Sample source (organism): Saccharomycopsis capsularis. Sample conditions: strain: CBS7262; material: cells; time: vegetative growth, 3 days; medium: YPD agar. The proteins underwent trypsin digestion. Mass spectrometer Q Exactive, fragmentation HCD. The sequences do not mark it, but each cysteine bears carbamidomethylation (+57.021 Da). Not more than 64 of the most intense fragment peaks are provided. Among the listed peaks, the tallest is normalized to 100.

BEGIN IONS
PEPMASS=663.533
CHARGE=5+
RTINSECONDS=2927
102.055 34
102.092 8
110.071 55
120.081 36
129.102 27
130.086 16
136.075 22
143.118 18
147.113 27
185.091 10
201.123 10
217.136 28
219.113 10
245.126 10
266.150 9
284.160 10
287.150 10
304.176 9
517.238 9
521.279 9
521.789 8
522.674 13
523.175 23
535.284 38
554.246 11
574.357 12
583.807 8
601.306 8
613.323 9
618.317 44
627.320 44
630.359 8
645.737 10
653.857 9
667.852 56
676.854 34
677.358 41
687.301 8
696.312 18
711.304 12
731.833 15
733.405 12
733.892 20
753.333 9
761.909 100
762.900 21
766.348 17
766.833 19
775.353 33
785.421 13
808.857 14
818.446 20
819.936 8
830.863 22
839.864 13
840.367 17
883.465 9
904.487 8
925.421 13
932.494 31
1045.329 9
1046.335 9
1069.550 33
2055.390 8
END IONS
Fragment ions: y1 +K 147.113; y5 574.357; y12^2 696.312; y13^2 +A 731.833; y14^2 +S 775.353; y15^2 +E 839.864; b2 +FR 304.176; b5 +APE 601.306; b7 +AL 785.421; b8 +F 932.494; b9 +H 1069.550; b9^2 535.284; b10^2 +P 583.807; b11^2 +S 627.320; b12^2 +V 676.854; b13^2 +L 733.405; b14^2 +G 761.909; b15^2 +L 818.446; y1-H2O 129.102; y1-NH3 130.086; y12-H2O^2 687.301; y14-H2O^2 766.348; y14-NH3^2 766.833; y15-H2O^2 830.863; b2-NH3 287.150; b11-H2O^2 618.317; b12-H2O^2 667.852; int(PS) 185.091; int(SI) 201.123; int(PSV-H2O) 266.150; int(PSV) 284.160; E immonium 102.055; H immonium 110.071; F immonium 120.081; Y immonium 136.075; b12^2+i 677.358; y15^2+i 840.367
Top hit: FRAPEALFHPSVLGLESAGIDETTYNSILK and a calcium ion in place of two protons (+37.947 Da), position not fixed by the fragments
Posterior probability: 0.90
Runners-up: none
Protein match: Actin (act1, Q9P3W8)
Location: 223-252
Precursor neutral mass: 3312.629 Da